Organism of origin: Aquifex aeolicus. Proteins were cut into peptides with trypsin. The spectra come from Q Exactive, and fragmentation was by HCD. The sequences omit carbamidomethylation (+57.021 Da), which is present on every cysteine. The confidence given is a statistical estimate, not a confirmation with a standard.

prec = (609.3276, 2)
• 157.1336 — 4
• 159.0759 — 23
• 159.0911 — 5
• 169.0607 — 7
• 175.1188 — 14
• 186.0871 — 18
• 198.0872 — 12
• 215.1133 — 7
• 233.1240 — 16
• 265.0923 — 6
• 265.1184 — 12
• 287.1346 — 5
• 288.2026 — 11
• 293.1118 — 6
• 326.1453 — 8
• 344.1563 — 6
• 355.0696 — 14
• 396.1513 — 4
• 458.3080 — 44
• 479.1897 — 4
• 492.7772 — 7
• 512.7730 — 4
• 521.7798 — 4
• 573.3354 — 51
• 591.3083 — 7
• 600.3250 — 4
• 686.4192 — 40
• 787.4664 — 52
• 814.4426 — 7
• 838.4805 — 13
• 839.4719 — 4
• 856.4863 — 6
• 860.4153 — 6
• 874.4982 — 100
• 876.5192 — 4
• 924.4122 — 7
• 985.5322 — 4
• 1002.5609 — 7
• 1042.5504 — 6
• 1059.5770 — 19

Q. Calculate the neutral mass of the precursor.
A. The m/z less the proton mass (1.00728), all multiplied by 2, is 1216.641 Da.

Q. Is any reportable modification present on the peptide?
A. No, none to report.

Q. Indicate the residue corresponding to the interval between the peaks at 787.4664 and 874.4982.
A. The two peaks differ by 87.0318; this matches serine (S), residue mass 87.0320.

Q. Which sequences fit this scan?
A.
- GTGQSTIDGILR	0.99

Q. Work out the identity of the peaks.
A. y1 +R = 175.1188, y2 +L = 288.2026, y4 +GI = 458.3080, y5 +D = 573.3354, y6 +I = 686.4192, y7 +T = 787.4664, y8 +S = 874.4982, y9 +Q = 1002.5609, y10 +G = 1059.5770, b2 +GT = 159.0759, b4 +GQ = 344.1563, y8-H2O = 856.4863, y9-NH3 = 985.5322, y9-H2O(2+) = 492.7772, y10-NH3 = 1042.5504, y10-NH3(2+) = 521.7798, b3-H2O = 198.0872, b4-H2O = 326.1453, precursor-H2O(2+) = 600.3250, int(GQ) = 186.0871, int(TGQ) = 287.1346

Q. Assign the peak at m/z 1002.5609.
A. What appears at m/z 1002.5609 is y9, namely the last 9 residues (QSTIDGILR), charge 1+.

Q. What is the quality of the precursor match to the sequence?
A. m/z (calc) = 609.3279; error = -0.4 ppm.

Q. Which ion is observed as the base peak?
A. The signal at m/z 874.4982 is annotated y8: the last 8 residues (STIDGILR), charge 1+.